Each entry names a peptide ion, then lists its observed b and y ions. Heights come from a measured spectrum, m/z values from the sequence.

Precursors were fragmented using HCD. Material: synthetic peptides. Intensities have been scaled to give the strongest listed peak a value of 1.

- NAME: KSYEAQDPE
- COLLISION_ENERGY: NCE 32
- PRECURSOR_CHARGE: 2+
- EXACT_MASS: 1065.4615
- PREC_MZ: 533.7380
#peak_mz	Rel. Int.	Ion
148.06	0.040	y1+
245.11	1.000	y2+
360.14	0.120	y3+
508.24	0.050	b4+
579.28	0.090	b5+
707.34	0.060	b6+
822.36	0.550	b7+

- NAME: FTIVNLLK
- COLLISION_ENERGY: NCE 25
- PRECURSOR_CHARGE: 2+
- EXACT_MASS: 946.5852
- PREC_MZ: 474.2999
#peak_mz	Rel. Int.	Ion
147.11	0.050	y1+
249.12	0.390	b2+
260.20	0.050	y2+
350.24	0.060	y6++
362.21	0.020	b3+
373.28	0.030	y3+
400.77	0.020	y7++
487.32	0.130	y4+
586.39	0.450	y5+
688.40	0.010	b6+
699.48	1.000	y6+
800.52	0.320	y7+

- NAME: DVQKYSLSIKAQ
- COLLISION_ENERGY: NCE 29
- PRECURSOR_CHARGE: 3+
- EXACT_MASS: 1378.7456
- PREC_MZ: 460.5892
#peak_mz	Rel. Int.	Ion
147.08	0.380	y1+
215.10	0.300	b2+
218.11	0.120	y2+
230.15	0.020	y4++
273.67	0.100	y5++
330.21	0.040	y6++
343.16	0.080	b3+
346.21	0.540	y3+
361.18	0.060	b6++
455.26	0.040	y8++
459.29	0.340	y4+
471.26	0.030	b4+
519.30	0.160	y9++
546.32	1.000	y5+
583.33	0.360	y10++
632.87	0.030	y11++
634.32	0.120	b5+
659.41	0.130	y6+
721.35	0.410	b6+
746.44	0.120	y7+
834.44	0.050	b7+
909.50	0.160	y8+

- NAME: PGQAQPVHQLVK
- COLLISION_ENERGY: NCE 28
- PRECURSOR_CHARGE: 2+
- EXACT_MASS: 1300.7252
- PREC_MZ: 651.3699
#peak_mz	Rel. Int.	Ion
147.11	0.150	y1+
155.08	0.020	b2+
246.18	0.110	y2+
283.14	0.420	b3+
354.18	0.210	b4+
359.27	0.030	y3+
472.24	0.240	b9++
482.24	0.440	b5+
487.32	0.090	y4+
528.78	0.310	b10++
574.33	0.040	y10++
578.32	0.300	b11++
579.29	0.030	b6+
602.84	0.130	y11++
624.38	0.160	y5+
678.36	0.030	b7+
723.45	0.030	y6+
815.42	0.270	b8+
820.50	1.000	y7+
943.47	0.070	b9+
948.56	0.100	y8+
1019.60	0.230	y9+
1056.56	0.090	b10+
1204.68	0.030	y11+

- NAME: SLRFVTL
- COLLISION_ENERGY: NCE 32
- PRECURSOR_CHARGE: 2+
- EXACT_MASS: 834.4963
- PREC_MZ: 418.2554
#peak_mz	Rel. Int.	Ion
132.10	0.690	y1+
201.12	0.100	b2+
233.15	0.550	y2+
352.71	0.100	b6++
357.22	0.400	b3+
504.29	0.560	b4+
603.36	1.000	b5+
635.39	0.290	y5+
704.41	0.490	b6+

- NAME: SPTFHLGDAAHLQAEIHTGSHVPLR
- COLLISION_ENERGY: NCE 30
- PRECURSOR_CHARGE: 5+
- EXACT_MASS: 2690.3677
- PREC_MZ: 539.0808
#peak_mz	Rel. Int.	Ion
175.12	0.170	y1+
185.09	0.140	b2+
193.13	0.090	y3++
288.20	0.030	y2+
354.71	0.020	y6++
385.26	1.000	y3+
433.75	0.140	y8++
459.23	0.020	b13+++
484.32	0.120	y4+
502.28	0.120	y9++
565.64	0.070	y15+++
567.77	0.050	b11++
570.27	0.050	b5+
613.00	0.050	y17+++
621.38	0.030	y5+
651.34	0.100	y18+++
658.86	0.160	y12++
670.35	0.350	y19+++
683.35	0.040	b6+
708.04	0.270	y20+++
722.89	0.150	y13++
736.69	0.080	b21+++
753.73	0.040	y21+++
765.44	0.130	y7+
779.43	0.140	y14++
788.38	0.110	b15++
866.48	0.120	y8+

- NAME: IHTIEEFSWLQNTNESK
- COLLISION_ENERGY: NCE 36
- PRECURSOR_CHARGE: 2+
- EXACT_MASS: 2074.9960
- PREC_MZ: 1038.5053
#peak_mz	Rel. Int.	Ion
147.11	0.050	y1+
234.14	0.120	y2+
251.15	1.000	b2+
352.20	0.390	b3+
363.19	0.070	y3+
477.23	0.110	y4+
578.28	0.130	y5+
594.32	0.040	b5+
692.32	0.200	y6+
723.37	0.030	b6+
820.38	0.080	y7+
933.46	0.090	y8+
957.47	0.030	b8+
1119.54	0.040	y9+
1206.57	0.050	y10+

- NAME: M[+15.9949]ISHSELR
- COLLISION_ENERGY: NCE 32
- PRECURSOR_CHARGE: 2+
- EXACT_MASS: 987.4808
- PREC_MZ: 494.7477
#peak_mz	Rel. Int.	Ion
175.12	0.110	y1+
261.13	0.140	b2+
288.20	0.310	y2+
321.17	0.180	y5++
348.16	0.080	b3+
364.69	0.290	y6++
417.25	0.050	y3+
421.23	0.070	y7++
485.22	0.020	b4+
504.28	0.350	y4+
572.25	0.010	b5+
641.34	0.340	y5+
701.29	0.050	b6+
728.37	1.000	y6+
814.38	0.010	b7+
841.45	0.090	y7+

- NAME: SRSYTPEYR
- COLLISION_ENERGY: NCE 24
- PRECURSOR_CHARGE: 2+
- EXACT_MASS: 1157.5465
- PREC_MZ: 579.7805
#peak_mz	Rel. Int.	Ion
175.12	0.110	y1+
244.14	0.060	b2+
338.18	1.000	y2+
494.24	0.010	b4+
564.28	0.090	y4+
595.28	0.080	b5+
665.33	0.050	y5+
821.38	0.940	b7+
828.39	0.020	y6+
915.42	0.160	y7+
984.44	0.080	b8+

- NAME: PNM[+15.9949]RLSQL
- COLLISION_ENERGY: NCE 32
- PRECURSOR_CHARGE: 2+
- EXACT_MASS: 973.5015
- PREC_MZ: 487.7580
#peak_mz	Rel. Int.	Ion
132.10	0.343	y1+
212.10	0.403	b2+
258.12	0.075	b4++
260.16	0.104	y2+
314.67	0.119	b5++
347.19	0.060	y3+
358.18	0.284	b6++
359.14	0.045	b3+
422.21	0.328	b7++
439.23	0.075	y7++
515.24	0.209	b4+
616.38	0.134	y5+
628.32	0.194	b5+
715.36	0.388	b6+
763.41	0.343	y6+
843.41	0.299	b7+
877.46	1.000	y7+

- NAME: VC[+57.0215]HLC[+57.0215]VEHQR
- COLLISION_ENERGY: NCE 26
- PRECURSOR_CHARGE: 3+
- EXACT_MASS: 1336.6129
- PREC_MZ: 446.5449
#peak_mz	Rel. Int.	Ion
175.12	0.030	y1+
220.62	0.050	y3++
260.11	0.150	b2+
285.14	0.010	y4++
303.18	0.060	y2+
334.68	0.020	y5++
335.64	0.030	b5++
397.17	0.060	b3+
414.69	0.070	y6++
440.24	0.160	y3+
449.70	0.020	b7++
471.23	0.170	y7++
510.25	0.030	b4+
518.23	0.020	b8++
539.76	1.000	y8++
569.28	0.110	y4+
619.78	0.530	y9++
668.35	0.060	y5+
670.28	0.060	b5+
769.35	0.020	b6+
828.38	0.120	y6+
898.39	0.020	b7+
941.46	0.060	y7+

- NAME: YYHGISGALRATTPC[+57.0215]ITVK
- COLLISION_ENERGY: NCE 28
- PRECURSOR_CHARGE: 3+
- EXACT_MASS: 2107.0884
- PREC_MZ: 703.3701
#peak_mz	Rel. Int.	Ion
147.11	0.123	y1+
246.18	0.070	y2+
327.13	0.053	b2+
347.23	0.070	y3+
464.19	0.333	b3+
521.21	0.053	b4+
634.30	0.053	b5+
694.39	0.088	y13++
696.36	0.070	b13++
717.40	0.035	y6+
737.91	0.263	y14++
794.45	0.140	y15++
818.44	0.035	y7+
822.96	1.000	y16++
824.90	0.088	b15++
881.44	0.035	b16++
891.49	0.474	y17++
931.96	0.035	b17++
973.02	0.035	y18++

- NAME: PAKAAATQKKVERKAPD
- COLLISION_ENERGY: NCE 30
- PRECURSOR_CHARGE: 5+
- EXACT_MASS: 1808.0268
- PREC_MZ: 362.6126
#peak_mz	Rel. Int.	Ion
134.04	0.160	y1+
169.10	0.200	b2+
220.14	0.030	b5++
231.10	1.000	y2+
293.67	0.020	y5++
297.19	0.140	b3+
302.13	0.120	y3+
306.18	0.020	b7++
357.55	0.020	y9+++
407.72	0.130	y7++
430.23	0.060	y4+
433.92	0.150	y11+++
439.27	0.080	b5+
457.60	0.140	y12+++
460.61	0.040	b13+++
471.77	0.240	y8++
481.28	0.090	y13+++
503.31	0.070	b14+++
504.95	0.160	y14+++
510.30	0.030	b6+
535.82	0.270	y9++
547.65	0.110	y15+++
571.33	0.080	y16+++
586.33	0.060	y5+
599.85	0.050	y10++
611.35	0.030	b7+
650.37	0.150	y11++
685.89	0.170	y12++
715.37	0.090	y6+
721.41	0.120	y13++
756.93	0.120	y14++
814.44	0.200	y7+
942.54	0.120	y8+
1070.63	0.040	y9+